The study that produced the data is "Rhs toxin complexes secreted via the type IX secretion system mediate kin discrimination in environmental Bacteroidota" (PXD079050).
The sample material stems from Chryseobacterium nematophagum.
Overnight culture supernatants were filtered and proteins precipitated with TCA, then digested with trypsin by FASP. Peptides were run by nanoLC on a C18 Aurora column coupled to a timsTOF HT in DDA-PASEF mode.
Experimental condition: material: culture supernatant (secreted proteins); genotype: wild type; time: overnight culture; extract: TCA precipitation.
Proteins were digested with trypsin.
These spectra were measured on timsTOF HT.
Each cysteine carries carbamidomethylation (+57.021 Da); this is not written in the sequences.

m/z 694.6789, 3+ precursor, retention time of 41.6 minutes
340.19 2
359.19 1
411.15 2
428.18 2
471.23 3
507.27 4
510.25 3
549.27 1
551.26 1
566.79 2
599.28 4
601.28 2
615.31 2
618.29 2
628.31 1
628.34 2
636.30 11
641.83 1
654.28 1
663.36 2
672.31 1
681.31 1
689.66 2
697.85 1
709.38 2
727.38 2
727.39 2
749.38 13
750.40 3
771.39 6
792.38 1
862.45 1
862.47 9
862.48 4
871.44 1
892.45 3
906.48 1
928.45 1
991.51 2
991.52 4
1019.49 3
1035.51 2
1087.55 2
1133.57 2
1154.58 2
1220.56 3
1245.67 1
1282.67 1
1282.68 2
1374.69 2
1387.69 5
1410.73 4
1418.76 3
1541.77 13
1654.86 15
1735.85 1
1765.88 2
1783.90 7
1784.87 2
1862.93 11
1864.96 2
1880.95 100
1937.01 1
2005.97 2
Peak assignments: 507.27 is y4, 636.30 is y5 +E, 749.38 is y6 +L, 862.47 is y7 +L, 991.51 is y8 +E, 1154.58 is y9 +Y, 1282.67 is y10 +K, 641.83 is y10^2, 1410.73 is y11 +Q, 1541.77 is y12 +M, 771.39 is y12^2, 1654.86 is y13 +L, 1783.90 is y14 +E, 892.45 is y14^2, 1880.95 is y15 +P, 428.18 is b4, 672.31 is b6 +LM, 928.45 is b8 +QK, 1220.56 is b10 +YE, 359.19 is y3-17, 618.29 is y5-18, 1765.88 is y14-18, 1862.93 is y15-18, 411.15 is b4-17, 340.19 is int(PEL), 471.23 is int(PELM), 551.26 is int(MQKY), 599.28 is int(PELMQ), 727.38 is int(PELMQK)
Leading candidate: SNPELMQKYELLEMQTK (near certain)
Formula: C90H148N22O30S2
Monoisotopic mass: 2081.0173 Da
Precursor error: -1.2 ppm
Intensity explained: 77%
Bond coverage: 12 of 16
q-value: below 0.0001
Protein match: Zinc metalloprotease (D1632_04510, A0A3M7LD45)
Protein positions: 56-72
Species: Chryseobacterium nematophagum
Precursor neutral mass: 2081.015 Da